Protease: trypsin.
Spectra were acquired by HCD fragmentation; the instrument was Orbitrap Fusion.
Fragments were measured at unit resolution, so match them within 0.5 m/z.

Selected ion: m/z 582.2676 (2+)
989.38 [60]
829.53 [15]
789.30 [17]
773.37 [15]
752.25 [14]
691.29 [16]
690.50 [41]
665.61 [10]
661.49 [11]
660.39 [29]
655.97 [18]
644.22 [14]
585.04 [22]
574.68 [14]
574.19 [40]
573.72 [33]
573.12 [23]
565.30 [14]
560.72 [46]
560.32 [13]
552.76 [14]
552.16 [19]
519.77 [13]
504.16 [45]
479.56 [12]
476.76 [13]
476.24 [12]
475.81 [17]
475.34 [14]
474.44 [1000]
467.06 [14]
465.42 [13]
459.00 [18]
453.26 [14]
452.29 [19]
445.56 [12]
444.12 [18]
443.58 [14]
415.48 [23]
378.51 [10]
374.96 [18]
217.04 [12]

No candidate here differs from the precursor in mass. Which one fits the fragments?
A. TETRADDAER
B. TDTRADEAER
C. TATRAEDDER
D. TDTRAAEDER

Candidate B. Matched ions (b and y): 4 for A, 8 for B, 2 for C and 4 for D.

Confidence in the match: 0.95
Peak labels: {"y8^2 or b4": 474.44, "y4": 504.16, "precursor-H2O^2": 573.12, "b6": 660.39, "b6 iso1": 661.49, "y6": 690.50, "b9": 989.38}